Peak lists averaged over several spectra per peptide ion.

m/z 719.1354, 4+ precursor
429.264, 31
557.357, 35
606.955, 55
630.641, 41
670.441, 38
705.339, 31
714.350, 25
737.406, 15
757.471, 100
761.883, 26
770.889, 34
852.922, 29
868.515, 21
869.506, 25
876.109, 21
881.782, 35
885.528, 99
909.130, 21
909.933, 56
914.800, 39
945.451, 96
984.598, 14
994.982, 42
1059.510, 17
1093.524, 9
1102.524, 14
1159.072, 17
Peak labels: {"429.264": "y4", "557.357": "y5", "606.955": "b15^3+", "630.641": "b16^3+", "670.441": "y6", "705.339": "b12-18^2+", "714.350": "b12^2+", "757.471": "y7", "761.883": "b13-18^2+", "770.889": "b13^2+", "868.515": "y8-17", "881.782": "b23^3+", "885.528": "y8", "909.933": "b15^2+", "914.800": "b24^3+", "945.451": "b16^2+", "984.598": "y9", "994.982": "b17^2+", "1093.524": "b19-18^2+", "1102.524": "b19^2+", "1159.072": "b20^2+"}
Top hit: KPWAHEHEPLTTLYDAVQSIKPTVL (90%)
Order not shown by the fragments: K1-T12, Y14-D15, P22-T23

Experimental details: Taxon: Zea mays. Fragmentation by CID.